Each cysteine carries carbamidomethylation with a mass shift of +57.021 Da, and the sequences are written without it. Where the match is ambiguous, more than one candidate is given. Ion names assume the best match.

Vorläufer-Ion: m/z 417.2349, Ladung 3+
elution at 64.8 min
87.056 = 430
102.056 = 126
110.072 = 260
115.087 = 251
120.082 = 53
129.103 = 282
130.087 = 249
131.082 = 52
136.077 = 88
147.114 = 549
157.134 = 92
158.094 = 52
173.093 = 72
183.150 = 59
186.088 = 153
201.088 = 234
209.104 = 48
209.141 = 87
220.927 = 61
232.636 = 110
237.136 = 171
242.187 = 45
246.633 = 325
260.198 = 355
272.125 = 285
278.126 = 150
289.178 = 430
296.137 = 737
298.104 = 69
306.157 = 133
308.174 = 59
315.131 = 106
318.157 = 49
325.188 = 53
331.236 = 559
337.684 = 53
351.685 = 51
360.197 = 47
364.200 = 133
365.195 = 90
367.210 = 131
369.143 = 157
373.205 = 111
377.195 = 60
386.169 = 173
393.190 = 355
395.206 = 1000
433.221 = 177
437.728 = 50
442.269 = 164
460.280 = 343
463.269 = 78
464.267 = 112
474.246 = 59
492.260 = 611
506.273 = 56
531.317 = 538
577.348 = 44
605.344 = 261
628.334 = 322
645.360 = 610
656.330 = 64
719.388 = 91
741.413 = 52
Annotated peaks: 147.114: y1 +K | 260.198: y2 +L | 331.236: y3 +A | 460.280: y4 +E | 531.317: y5 +A | 645.360: y6 +N | 296.137: b3 +SAH | 395.206: b4 +V | 492.260: b5 +P | 246.633: b5++ | 605.344: b6 +L | 719.388: b7 +N | 360.197: b7++ | 129.103: y1-H2O | 130.087: y1-NH3 | 242.187: y2-H2O | 442.269: y4-H2O | 628.334: y6-NH3 | 741.413: y7-NH3 | 278.126: b3-H2O | 377.195: b4-H2O | 474.246: b5-H2O | 351.685: b7-NH3++ | 131.082: a2 | 367.210: a4 | 464.267: a5 | 577.348: a6 | 158.094: internal NA-CO | 173.093: internal AE-CO | 186.088: internal NA | 201.088: internal AE | 209.104: internal AH | 209.141: internal HV-CO | 237.136: internal HV | 272.125: internal AEA | 308.174: internal AHV | 315.131: internal NAE | 325.188: internal PLN | 386.169: internal NAEA | 87.056: imm N | 102.056: imm E | 110.072: imm H
ID: SAHVPLNAEALK
Assignment confidence: near certain
Modified residues: none
Monoisotopic mass: 1248.6826 Da
Mass error: +0.2 ppm
Intensity explained: 79%
Bond coverage: 9 of 11

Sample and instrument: The digest was prepared with trypsin. Data acquired on Q Exactive.